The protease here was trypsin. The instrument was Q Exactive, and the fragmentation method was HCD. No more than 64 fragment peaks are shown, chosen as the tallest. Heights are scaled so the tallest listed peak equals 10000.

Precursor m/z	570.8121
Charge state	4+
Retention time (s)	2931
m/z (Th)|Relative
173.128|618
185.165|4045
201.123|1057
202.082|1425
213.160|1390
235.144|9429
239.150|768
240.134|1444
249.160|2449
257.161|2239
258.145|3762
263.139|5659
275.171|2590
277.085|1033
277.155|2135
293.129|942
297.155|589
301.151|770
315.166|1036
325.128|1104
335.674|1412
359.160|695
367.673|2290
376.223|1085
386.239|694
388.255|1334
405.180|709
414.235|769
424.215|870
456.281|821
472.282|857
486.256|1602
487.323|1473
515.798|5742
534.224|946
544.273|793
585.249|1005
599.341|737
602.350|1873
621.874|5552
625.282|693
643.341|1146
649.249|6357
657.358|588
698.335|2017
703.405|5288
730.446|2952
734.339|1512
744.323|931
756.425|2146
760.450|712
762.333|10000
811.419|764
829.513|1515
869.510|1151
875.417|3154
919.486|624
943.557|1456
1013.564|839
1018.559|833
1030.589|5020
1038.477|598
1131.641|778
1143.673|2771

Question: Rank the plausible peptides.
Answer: M[Oxidation]EKEDILYVISNVKDVIQK 0.99

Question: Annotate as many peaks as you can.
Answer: 275.171 is y(2), 388.255 is y(3), 487.323 is y(4), 602.350 is y(5), 730.446 is y(6), 829.513 is y(7), 943.557 is y(8), 472.282 is y(8)^2+, 1030.589 is y(9), 515.798 is y(9)^2+, 1143.673 is y(10), 621.874 is y(11)^2+, 703.405 is y(12)^2+, 277.085 is b(2), 405.180 is b(3), 534.224 is b(4), 649.249 is b(5), 325.128 is b(5)^2+, 762.333 is b(6), 875.417 is b(7), 1038.477 is b(8), 257.161 is y(2)-H2O, 258.145 is y(2)-NH3, 1013.564 is y(9)-NH3, 585.249 is b(5)-CH4SO, 698.335 is b(6)-CH4SO, 744.323 is b(6)-H2O, 811.419 is b(7)-CH4SO, 734.339 is a(6), 173.128 is IS-CO internal, 185.165 is VI-CO internal, 201.123 is IS internal, 202.082 is SN internal, 213.160 is VI internal, 235.144 is YV-CO internal, 249.160 is LY-CO internal, 263.139 is YV internal, 277.155 is LY internal, 297.155 is ISN-H2O internal, 301.151 is SNV internal, 315.166 is ISN internal, 376.223 is LYV internal, 414.235 is VISN internal, 456.281 is KDVI internal, 486.256 is KEDI internal

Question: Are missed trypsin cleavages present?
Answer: The enzyme failed to cut after K3 and K14, giving a count of 2.

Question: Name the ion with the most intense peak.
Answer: At m/z 762.333 the ion is b(6), which denotes the first 6 residues (MEKEDI), charge 1+.

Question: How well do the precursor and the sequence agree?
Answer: Error in ppm: +4.8 (calculated m/z 570.8093).

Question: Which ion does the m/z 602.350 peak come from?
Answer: It is y(5) at m/z 602.350: the last 5 residues (DVIQK), charge 1+.